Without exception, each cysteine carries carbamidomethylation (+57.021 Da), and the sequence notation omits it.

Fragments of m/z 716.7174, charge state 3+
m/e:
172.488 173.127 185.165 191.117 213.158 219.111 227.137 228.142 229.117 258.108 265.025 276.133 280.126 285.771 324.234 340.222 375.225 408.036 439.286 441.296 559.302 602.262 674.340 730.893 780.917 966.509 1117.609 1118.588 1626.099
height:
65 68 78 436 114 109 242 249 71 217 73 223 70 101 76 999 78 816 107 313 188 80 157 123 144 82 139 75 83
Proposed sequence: AFGAELVLTEPAKGM(ox)TGAIQK
Reliability: 0.90
Other possibilities: none found
PTMs: oxidation on M15
Chemical formula: C95H158N24O30S
Calculated mass: 2147.1296 Da
Precursor mass error: +0.3 ppm
Intensity explained: 29%
Bonds covered: 5 of 20
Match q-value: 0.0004
Precursor neutral mass: 2147.130 Da
Order not shown by the fragments: A1-F2, A4-V7, T9-E10, P11-K21
Fragment annotation: a2 at 191.117; b2 at 219.111; int. GAE at 258.108; b3 at 276.133; y11^2 at 559.302; y13^2 at 674.340; y14^2 at 730.893; y11 at 1117.609

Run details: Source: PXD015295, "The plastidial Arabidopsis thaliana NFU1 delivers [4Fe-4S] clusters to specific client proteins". This sample is of Arabidopsis thaliana origin. Conditions of this sample: material: seedlings; time: 14 days; extract: anti-GFP co-immunoprecipitate. Proteins were proteolysed with trypsin. Instrument: Q Exactive. Charge deconvolution was applied to those fragments whose charge was readable.